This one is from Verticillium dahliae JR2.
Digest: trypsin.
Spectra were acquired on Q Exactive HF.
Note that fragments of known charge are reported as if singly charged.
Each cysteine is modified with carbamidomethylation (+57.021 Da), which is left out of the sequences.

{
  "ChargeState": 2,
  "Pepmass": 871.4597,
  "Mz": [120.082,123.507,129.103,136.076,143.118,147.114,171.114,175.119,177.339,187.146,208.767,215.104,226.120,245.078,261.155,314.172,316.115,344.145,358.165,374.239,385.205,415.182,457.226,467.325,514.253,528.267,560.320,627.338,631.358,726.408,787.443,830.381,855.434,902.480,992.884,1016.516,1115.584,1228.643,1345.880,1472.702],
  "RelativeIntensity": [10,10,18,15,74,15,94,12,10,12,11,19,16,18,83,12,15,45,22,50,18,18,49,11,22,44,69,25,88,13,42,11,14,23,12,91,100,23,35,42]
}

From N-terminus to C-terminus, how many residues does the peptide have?
16 amino acid residues.

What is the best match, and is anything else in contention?
  AVVDELVNDGVAWINK: very strong, 99%

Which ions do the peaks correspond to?
y10 at 1115.584, b2 at 171.114, y9 at 1016.516, y5 at 631.358, y2 at 261.155, a2 at 143.118, y4 at 560.320, y3 at 374.239, internal-VDE at 344.145, y7 at 787.443, b6 at 627.338, y8 at 902.480, b5 at 514.253, internal-VD at 215.104, b4 at 385.205, internal-DE at 245.078, y1-H2O at 129.103, y1 at 147.114, b7 at 726.408, internal-VVD at 314.172

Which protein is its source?
Uncharacterized protein (BJF96_g3404, A0A2J8FMB7), residues 349 to 364.

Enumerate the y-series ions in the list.
y1, y2, y3, y4, y5, y7, y8, y9 and y10.